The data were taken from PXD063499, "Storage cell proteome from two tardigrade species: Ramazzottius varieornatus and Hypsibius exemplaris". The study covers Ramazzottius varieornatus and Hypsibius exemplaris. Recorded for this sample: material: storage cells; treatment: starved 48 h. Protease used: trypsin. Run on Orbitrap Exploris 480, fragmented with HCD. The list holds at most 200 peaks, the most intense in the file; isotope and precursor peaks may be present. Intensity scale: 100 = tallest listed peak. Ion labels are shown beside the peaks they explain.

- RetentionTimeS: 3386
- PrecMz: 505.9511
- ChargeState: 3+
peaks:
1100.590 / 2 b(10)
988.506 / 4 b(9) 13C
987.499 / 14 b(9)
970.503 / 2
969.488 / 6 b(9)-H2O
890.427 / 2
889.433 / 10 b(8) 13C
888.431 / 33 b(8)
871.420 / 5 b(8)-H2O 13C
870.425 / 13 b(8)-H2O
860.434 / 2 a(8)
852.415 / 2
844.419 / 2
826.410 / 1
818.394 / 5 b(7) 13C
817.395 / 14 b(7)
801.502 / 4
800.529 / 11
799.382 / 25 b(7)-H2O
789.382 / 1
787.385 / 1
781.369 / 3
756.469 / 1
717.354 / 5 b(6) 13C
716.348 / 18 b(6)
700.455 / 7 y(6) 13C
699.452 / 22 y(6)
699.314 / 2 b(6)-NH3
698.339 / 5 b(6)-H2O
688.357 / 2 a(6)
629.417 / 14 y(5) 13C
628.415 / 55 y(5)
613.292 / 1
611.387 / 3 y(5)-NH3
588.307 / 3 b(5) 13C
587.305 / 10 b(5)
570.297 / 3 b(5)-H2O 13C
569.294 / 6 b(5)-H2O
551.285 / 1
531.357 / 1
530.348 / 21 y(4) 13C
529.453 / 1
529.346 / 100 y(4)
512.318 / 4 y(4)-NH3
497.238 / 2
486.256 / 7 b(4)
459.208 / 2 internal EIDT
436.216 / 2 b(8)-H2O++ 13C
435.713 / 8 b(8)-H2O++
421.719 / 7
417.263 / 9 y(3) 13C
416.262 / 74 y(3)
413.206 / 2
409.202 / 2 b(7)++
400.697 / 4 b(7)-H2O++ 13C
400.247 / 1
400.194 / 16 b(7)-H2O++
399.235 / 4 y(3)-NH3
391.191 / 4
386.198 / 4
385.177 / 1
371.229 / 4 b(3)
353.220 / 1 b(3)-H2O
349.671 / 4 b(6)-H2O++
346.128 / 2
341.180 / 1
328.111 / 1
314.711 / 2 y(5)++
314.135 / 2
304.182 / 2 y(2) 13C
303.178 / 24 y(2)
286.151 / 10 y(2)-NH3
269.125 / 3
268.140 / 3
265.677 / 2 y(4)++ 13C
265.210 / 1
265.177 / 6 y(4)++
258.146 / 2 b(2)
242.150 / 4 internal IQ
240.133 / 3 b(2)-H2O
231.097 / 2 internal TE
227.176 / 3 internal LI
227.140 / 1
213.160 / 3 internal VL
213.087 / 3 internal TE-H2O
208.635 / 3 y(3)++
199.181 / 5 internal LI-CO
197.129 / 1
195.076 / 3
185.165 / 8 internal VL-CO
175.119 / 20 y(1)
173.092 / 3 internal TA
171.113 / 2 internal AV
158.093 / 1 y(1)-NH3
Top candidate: KEIDTETAVLIQR
Reliability: 99%
Theoretical neutral mass: 1514.8304 Da | Backbone bonds with an ion: 11 of 12 | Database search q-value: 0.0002 | Order not shown by the fragments: K1-E2